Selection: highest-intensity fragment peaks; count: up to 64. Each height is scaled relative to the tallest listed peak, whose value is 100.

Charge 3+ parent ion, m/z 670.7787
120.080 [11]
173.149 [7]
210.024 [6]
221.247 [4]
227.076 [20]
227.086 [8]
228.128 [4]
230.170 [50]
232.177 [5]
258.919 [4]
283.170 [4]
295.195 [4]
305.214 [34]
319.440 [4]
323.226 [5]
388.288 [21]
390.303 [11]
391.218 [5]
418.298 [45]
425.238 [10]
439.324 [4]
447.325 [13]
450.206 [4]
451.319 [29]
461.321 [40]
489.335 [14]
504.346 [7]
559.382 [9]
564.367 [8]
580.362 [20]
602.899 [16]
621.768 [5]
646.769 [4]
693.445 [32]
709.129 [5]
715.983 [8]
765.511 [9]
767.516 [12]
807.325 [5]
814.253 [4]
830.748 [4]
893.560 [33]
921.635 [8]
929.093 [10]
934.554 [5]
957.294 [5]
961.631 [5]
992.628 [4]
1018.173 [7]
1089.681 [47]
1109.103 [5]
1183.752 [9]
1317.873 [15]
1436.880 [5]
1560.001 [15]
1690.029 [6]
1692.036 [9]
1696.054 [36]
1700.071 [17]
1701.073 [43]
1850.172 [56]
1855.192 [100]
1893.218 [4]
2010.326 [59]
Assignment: [TMTpro]-IAK[TMTpro]PVSLLEK[TMTpro], probability 0.99
PTMs: a TMTpro tag on the N-terminus, a TMTpro tag on K3 and a TMTpro tag on K10
Precursor mass error: +3.6 ppm
Cleavages seen: 9 of 9
Protein: Myc box-dependent-interacting protein 1 (Bin1, O08839)
Location: 171-180
Organism: Rattus norvegicus
Observed mass: 2009.314 Da
Stretches of unproven order: none
Fragment ions:
305.214  tag ion
390.303  a1
418.298  b1
451.319  y1
461.321  b3++
489.335  b2
559.382  b5++
580.362  y2
602.899  b6++
693.445  y3
715.983  b8++
893.560  y5
921.635  b3
992.628  y6
1089.681  y7
1317.873  b7
1560.001  b9

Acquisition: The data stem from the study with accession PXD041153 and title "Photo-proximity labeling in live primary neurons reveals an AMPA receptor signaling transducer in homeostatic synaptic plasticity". Sample organism: Rattus norvegicus. Recorded for this sample: material: primary neurons. Digestion protease: trypsin. The experiment used Orbitrap Exploris 480 as its mass spectrometer. Processing: isotope clusters collapsed and converted to charge 1; other peaks left as measured.